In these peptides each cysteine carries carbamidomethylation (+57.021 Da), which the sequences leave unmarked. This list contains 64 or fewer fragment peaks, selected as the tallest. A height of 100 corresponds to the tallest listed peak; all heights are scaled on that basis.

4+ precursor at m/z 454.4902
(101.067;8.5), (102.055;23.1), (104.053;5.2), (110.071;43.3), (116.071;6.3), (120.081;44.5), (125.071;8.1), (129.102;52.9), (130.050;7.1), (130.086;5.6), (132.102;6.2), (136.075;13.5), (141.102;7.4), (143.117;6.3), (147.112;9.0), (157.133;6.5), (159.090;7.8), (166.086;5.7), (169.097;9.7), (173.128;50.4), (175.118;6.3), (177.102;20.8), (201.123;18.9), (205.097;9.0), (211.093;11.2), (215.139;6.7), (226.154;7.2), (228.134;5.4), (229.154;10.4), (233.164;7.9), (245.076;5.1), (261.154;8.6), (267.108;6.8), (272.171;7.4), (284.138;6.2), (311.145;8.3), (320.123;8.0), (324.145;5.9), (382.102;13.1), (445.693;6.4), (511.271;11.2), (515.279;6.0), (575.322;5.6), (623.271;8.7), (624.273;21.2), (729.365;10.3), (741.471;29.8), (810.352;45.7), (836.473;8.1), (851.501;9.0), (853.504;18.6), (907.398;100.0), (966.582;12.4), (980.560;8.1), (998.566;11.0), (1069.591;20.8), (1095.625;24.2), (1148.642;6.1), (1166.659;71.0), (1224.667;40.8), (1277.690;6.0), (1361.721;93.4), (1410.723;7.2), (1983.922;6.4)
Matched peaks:
147.11 → y1
261.15 → y2
741.47 → y6
998.57 → y8
1166.66 → y10
1410.72 → y12
201.12 → b2
129.10 → y1-H2O
130.09 → y1-NH3
980.56 → y8-H2O
1148.64 → y10-H2O
575.32 → y10-NH3^2
1277.69 → y11-H2O
173.13 → a2
320.12 → int(GFD)
102.06 → immonium E
120.08 → immonium F
Leading candidate: SLGFDEPAEQPVRKNK
How sure: confident
Modified residues: none | Molecular formula: C79H127N23O26 | Theoretical neutral mass: 1813.9323 Da | Cleavages seen: 7 of 15 | Species: Mus musculus | Observed mass: 1813.932 Da

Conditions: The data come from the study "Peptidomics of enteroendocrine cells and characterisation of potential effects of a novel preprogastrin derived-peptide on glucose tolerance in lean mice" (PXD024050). The sample was taken from Mus musculus. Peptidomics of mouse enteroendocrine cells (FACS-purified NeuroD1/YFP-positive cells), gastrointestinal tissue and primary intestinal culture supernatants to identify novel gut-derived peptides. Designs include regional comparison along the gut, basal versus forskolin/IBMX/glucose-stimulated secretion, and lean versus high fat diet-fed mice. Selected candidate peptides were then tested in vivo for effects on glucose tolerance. No protease step here; the peptides were measured undigested. Instrument: Q Exactive.